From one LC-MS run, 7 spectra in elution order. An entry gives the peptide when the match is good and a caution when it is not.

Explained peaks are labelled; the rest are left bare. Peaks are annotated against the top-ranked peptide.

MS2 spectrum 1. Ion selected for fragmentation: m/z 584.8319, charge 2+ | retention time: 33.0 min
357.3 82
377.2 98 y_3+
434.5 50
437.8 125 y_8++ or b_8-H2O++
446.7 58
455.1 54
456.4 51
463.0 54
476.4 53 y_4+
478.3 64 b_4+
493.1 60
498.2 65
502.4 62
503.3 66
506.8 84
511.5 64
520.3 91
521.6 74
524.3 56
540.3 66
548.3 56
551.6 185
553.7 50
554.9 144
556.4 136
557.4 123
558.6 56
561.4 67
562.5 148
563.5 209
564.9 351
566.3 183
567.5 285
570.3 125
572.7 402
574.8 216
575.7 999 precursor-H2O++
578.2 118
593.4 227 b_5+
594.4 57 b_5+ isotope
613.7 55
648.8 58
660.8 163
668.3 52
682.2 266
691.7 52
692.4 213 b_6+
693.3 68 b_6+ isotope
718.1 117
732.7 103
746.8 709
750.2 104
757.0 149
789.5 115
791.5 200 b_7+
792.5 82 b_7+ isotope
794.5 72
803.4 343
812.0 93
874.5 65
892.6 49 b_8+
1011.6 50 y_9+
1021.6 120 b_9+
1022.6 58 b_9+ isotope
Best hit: RHLADVVTEK with an M+1 precursor, 0.98
Modified residues: none
Cleavages seen: 7 of 9
Source protein: Phage shock protein A (BAE27_15625, A0A1E7YIJ3)

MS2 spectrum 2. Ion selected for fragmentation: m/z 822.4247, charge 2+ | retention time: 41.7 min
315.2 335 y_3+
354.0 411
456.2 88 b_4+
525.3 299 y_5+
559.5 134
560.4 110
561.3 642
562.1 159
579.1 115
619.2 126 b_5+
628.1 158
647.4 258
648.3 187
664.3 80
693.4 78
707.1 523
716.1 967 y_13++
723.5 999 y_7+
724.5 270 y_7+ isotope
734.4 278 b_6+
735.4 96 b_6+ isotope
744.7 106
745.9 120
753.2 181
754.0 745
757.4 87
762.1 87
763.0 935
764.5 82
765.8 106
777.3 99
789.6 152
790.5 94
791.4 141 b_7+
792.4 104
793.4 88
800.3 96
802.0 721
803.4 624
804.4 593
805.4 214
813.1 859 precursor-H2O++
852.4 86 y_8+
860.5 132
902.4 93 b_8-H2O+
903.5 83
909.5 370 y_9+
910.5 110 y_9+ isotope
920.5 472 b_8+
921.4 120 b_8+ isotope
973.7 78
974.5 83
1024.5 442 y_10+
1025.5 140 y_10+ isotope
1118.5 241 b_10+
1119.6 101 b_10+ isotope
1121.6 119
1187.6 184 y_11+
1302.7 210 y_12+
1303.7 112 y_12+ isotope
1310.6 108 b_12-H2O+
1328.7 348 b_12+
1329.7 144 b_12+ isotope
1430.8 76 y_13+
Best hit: LVQDYDGEPTPLPAK with an M+1 precursor, 0.99
Modified residues: none
Cleavages seen: 9 of 14
Source protein: Leucine--tRNA ligase (leuS, A0A1E7Z045)

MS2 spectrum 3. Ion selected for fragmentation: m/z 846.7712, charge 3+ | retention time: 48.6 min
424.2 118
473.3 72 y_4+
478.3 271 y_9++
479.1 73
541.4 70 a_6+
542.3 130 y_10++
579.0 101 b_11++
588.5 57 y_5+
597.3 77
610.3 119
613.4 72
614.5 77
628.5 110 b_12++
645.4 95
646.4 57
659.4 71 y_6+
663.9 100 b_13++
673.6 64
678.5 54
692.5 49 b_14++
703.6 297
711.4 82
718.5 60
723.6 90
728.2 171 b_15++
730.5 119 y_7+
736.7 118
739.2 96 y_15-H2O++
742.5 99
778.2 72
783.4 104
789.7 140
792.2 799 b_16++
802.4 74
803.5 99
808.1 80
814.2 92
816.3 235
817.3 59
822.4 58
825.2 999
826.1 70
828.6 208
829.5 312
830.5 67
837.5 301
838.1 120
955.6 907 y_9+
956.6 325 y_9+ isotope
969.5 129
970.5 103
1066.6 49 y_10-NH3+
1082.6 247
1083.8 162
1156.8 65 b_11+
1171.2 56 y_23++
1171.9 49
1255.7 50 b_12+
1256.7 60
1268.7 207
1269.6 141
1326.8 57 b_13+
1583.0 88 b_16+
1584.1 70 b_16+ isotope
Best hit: VPAADDFRGNLVAGAQPQAADLNAR with an M+1 precursor, 0.90
Modified residues: none
Cleavages seen: 11 of 24

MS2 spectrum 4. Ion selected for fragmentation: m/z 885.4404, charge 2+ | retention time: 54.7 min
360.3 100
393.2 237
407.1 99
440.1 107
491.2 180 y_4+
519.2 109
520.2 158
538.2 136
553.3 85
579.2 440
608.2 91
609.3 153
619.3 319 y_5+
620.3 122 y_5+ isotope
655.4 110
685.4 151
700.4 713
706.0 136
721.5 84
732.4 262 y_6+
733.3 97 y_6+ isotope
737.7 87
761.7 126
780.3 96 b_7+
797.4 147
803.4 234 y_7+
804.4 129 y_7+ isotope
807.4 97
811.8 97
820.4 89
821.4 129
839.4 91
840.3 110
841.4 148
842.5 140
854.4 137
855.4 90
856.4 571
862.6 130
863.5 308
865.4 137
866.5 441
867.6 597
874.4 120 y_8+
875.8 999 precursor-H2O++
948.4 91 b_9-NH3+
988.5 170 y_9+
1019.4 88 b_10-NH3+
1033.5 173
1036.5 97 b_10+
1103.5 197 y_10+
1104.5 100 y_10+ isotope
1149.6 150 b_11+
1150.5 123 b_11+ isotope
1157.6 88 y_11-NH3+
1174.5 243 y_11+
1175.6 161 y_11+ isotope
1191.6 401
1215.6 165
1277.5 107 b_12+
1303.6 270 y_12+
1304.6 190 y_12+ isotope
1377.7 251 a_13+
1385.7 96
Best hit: FFGIEADNAALQQSTR with an M+2 precursor, 0.99
Modified residues: none
Cleavages seen: 9 of 15

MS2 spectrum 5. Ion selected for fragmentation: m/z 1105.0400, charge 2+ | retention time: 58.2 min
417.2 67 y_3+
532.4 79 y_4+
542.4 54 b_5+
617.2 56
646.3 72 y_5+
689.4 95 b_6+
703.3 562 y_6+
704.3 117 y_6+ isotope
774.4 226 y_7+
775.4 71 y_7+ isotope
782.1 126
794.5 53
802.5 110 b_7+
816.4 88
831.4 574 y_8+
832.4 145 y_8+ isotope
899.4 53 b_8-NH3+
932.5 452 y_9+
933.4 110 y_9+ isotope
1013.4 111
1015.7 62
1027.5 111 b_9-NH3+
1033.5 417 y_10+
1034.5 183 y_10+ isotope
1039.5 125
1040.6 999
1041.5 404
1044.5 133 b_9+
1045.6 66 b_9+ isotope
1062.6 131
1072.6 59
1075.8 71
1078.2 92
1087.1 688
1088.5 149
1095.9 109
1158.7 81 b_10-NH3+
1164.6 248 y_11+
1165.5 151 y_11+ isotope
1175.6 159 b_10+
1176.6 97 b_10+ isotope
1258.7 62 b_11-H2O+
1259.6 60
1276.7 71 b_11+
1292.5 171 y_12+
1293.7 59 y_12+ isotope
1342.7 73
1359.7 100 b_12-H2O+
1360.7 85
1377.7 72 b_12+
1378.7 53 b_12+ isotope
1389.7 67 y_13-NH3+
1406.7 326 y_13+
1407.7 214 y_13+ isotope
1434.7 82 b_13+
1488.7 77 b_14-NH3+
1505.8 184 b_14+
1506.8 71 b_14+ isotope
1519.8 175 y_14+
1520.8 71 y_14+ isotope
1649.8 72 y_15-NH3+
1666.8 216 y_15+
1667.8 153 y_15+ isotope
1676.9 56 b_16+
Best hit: IAEEVFLNQMTTGAGNDIER with an M+1 precursor, 0.99
Modified residues: none
Cleavages seen: 13 of 19
Source protein: ATP-dependent zinc metalloprotease FtsH (ftsH, A0A1E7YRT0)

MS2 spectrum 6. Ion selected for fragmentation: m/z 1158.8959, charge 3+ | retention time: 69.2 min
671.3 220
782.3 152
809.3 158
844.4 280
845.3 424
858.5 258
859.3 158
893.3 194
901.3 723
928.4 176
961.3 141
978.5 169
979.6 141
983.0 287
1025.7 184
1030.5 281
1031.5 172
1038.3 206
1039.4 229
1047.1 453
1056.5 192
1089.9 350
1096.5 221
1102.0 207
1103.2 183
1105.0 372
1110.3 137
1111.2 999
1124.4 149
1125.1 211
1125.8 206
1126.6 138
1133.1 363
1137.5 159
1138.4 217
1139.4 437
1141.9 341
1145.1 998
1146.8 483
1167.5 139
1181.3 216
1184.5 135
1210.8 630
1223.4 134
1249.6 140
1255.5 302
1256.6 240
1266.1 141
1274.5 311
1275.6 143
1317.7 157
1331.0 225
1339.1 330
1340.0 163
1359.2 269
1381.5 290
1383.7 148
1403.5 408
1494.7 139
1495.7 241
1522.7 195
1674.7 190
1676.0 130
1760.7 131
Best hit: no reliable match

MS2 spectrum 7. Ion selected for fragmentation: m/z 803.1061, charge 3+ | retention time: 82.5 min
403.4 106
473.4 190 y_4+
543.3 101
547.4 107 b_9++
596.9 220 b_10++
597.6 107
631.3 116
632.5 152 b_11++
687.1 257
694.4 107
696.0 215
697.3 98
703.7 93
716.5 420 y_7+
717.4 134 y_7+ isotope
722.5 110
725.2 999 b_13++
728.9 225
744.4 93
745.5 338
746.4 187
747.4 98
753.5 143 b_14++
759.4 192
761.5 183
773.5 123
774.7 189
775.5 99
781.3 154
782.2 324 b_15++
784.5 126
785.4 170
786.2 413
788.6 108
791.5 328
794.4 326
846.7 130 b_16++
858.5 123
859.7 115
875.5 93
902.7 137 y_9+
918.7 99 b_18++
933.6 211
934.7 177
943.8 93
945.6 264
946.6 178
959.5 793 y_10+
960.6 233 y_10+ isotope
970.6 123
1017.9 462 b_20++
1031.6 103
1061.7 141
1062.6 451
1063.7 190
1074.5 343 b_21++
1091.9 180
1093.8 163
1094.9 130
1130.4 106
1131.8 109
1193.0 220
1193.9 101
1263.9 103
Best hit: (carb)-AIEEPLRQIVANAGGEGSVVLNK, 0.45; or anything else, 0.55

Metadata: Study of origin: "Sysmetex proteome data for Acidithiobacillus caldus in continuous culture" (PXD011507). The sample under study is from Acidithiobacillus caldus. Conditions of this sample: strain: DSM 8584; genome: GCF_000175575.2; setting: axenic continuous culture, 38 °C; medium: Mackintosh basal salt medium with 5 mM potassium tetrathionate, pH 2.0. Proteolysis: trypsin. How were the spectra acquired? On LTQ Orbitrap Elite, using CID. The fragment scans are low resolution (about ±0.5 m/z).